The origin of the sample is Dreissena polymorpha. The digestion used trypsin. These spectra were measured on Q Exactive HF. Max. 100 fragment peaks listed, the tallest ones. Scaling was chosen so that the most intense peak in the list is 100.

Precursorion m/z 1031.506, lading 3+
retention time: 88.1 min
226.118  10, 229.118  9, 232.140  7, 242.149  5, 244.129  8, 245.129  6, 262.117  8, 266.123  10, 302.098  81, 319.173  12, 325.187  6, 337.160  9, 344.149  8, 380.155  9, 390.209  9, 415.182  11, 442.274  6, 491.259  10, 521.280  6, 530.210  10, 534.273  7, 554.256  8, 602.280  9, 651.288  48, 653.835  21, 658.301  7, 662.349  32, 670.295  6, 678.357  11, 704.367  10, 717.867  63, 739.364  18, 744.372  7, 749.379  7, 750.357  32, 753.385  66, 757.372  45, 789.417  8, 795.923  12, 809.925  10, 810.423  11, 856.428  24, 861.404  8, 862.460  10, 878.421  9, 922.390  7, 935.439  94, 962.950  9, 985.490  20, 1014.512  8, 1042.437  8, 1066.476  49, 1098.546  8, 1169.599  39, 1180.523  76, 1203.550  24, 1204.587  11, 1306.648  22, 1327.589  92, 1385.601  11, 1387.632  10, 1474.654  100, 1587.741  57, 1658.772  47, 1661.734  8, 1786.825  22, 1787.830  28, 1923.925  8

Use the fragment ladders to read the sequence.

A precursor at m/z 1031.506 with charge 3+ means a neutral mass of 3091.496 Da.

y ions read from the C-terminal end; the starting point is water plus a proton (19.018):
y 319.173: +300.155 = unidentified residues
y 390.209: +71.036 = A
y 491.259: +101.050 = T
y 651.288: +160.029 = C(+57.02)
y 750.357: +99.069 = V
y 878.421: +128.064 = Q
y 935.439: +57.018 = G
y 1066.476: +131.037 = M
y 1180.523: +114.047 = N
y 1327.589: +147.066 = F
y 1474.654: +147.065 = F
y 1587.741: +113.087 = L/I
y 1658.772: +71.031 = A
y 1786.825: +128.053 = Q
MH+ exceeds the last y ion by 1305.68, corresponding to unidentified residues

Series: b; read from: N-terminus; start: a proton (1.007):
b 302.098: +301.091 = a gap (could be D + W, in either order)
b 415.182: +113.084 = L/I
b 530.210: +115.028 = D
b 658.301: +128.091 = K
b 757.372: +99.071 = V
b 985.490: +228.118 = a gap (could be D + L/I, or E + V, in either order)
b 1169.599: +184.109 = a gap (could be A + L/I, in either order)
b 1306.648: +137.049 = H

Putting the steps together: <gap 301.091>LDKV<gap 228.118><gap 184.109>HQALFFNMGQVC[Carbamidomethyl]TA<gap 300.155>. This is not a full sequence. L = Leu or Ile.

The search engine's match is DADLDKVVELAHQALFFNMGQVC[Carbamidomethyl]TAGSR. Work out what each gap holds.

Gap 301.091 -> DAD (301.091)
Gap 228.118 -> VE (228.111)
Gap 184.109 -> LA (184.121)
Gap 300.155 -> GSR (300.155)
Calculated mass 3091.486 Da; observed 3091.496 Da.

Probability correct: 99%
Fragment annotation: 229.12 [internal DL] | 244.13 [internal DK] | 245.13 [y2-NH3] | 262.12 [internal FN] | 266.12 [internal HQ] | 302.10 [b3] | 319.17 [y3] | 337.16 [internal AHQ] | 390.21 [y4] | 415.18 [b4] | 491.26 [y5] | 530.21 [b5] | 651.29 [y6] | 653.84 [b12²⁺] | 658.30 [b6] | 717.87 [b13²⁺] | 739.36 [b7-H2O] | 744.37 [b14-H2O²⁺] | 750.36 [y7] | 753.39 [b14²⁺] | 757.37 [b7] | 809.93 [b15²⁺] | 810.42 [b15²⁺ isotope] | 878.42 [y8] | 935.44 [y9] | 985.49 [b9] | 1066.48 [y10] | 1169.60 [b11] | 1180.52 [y11] | 1306.65 [b12] | 1327.59 [y12] | 1474.65 [y13] | 1587.74 [y14] | 1658.77 [y15] | 1786.83 [y16] | 1787.83 [y16 isotope]